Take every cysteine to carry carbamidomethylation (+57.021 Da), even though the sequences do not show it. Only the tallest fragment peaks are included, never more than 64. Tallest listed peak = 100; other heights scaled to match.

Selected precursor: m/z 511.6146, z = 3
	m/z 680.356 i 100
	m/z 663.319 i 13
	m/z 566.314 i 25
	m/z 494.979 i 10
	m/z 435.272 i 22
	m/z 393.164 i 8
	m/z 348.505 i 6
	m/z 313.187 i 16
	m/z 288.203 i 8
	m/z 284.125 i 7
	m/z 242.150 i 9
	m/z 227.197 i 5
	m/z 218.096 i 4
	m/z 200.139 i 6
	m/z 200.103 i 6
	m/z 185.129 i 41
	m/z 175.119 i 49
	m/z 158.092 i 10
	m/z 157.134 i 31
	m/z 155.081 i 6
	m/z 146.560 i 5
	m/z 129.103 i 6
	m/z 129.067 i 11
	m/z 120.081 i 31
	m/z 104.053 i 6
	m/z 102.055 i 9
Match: IALAGAENINMFLR
Estimated confidence: good
Alternative assignments: none
Modified residues: none | Precursor mass error: +2.5 ppm | Explained intensity: 83% | Cleavages seen: 6 of 13 | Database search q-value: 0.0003 | From protein: Protein translocase subunit SecA (secA, A0AAE6M922) | Residues the ladder does not order: I1-A2, L3-I9
Peak annotations: {"102.055": "imm E", "104.053": "imm M", "120.081": "imm F", "129.067": "internal AG", "157.134": "a_2", "158.092": "y_1-NH3", "175.119": "y_1", "185.129": "b_2", "200.103": "internal AGA", "242.150": "internal LAG", "288.203": "y_2", "313.187": "internal ALAG", "435.272": "y_3", "566.314": "y_4", "680.356": "y_5"}

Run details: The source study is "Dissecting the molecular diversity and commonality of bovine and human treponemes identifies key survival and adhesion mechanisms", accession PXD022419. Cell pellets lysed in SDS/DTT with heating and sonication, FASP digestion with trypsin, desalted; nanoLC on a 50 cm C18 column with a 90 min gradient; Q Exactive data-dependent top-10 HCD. Conditions of this sample: material: cell pellet. Peptides were produced with trypsin as the protease. The measurements were made on Q Exactive.